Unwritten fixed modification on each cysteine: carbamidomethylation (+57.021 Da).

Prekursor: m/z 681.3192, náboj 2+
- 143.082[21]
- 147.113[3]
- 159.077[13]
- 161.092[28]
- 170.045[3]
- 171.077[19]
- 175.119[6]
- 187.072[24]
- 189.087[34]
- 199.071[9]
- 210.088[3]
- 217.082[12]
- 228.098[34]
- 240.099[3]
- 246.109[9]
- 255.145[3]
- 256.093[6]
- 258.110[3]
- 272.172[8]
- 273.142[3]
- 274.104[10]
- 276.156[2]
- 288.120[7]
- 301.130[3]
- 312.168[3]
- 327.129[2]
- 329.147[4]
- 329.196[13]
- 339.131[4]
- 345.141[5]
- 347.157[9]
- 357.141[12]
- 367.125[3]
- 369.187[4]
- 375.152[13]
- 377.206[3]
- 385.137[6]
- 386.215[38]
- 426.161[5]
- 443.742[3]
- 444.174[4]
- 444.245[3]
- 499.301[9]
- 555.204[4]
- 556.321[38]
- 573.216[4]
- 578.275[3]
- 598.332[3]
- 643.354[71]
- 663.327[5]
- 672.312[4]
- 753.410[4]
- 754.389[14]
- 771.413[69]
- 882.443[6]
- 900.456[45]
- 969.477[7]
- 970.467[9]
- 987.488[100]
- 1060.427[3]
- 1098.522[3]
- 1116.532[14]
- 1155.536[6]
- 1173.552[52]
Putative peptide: STGESEQSGLGGPR (very high)
Chemical formula: C53H88N18O24
Calculated mass: 1360.6219 Da
Share of listed intensity explained: 90%
Protein's organism: Bombyx mori
Measured neutral mass: 1360.624 Da
Matched peaks: 175.119 y1+ | 272.172 y2+ | 329.196 y3+ | 386.215 y4+ | 499.301 y5+ | 556.321 y6+ | 643.354 y7+ | 771.413 y8+ | 900.456 y9+ | 987.488 y10+ | 1116.532 y11+ | 1173.552 y12+ | 189.087 b2+ | 246.109 b3+ | 375.152 b4+ | 255.145 y2-NH3+ | 312.168 y3-NH3+ | 369.187 y4-NH3+ | 754.389 y8-NH3+ | 377.206 y8-H2O++ | 882.443 y9-H2O+ | 969.477 y10-H2O+ | 970.467 y10-NH3+ | 1098.522 y11-H2O+ | 1155.536 y12-H2O+ | 578.275 y12-H2O++ | 171.077 b2-H2O+ | 228.098 b3-H2O+ | 357.141 b4-H2O+ | 444.174 b5-H2O+ | 573.216 b6-H2O+ | 161.092 a2+ | 347.157 a4+ | 672.312 p-H2O++ | 159.077 internal TG | 187.072 internal GE | 199.071 internal ES-H2O | 217.082 internal ES | 240.099 internal EQ-H2O | 256.093 internal GES-H2O | 258.110 internal EQ | 274.104 internal GES | 288.120 internal TGE | 327.129 internal SEQ-H2O | 345.141 internal SEQ

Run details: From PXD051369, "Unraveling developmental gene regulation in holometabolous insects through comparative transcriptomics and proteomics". Taxon: Bombyx mori. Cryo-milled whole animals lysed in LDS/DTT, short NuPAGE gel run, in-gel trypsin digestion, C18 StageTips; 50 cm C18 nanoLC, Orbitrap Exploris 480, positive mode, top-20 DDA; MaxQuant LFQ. Recorded for this sample: material: whole animal; time: pupa, day 3 post-pupation; stage: pupa. Digestion was done with trypsin. The mass spectrometer used was Orbitrap Exploris 480, with HCD as the fragmentation method.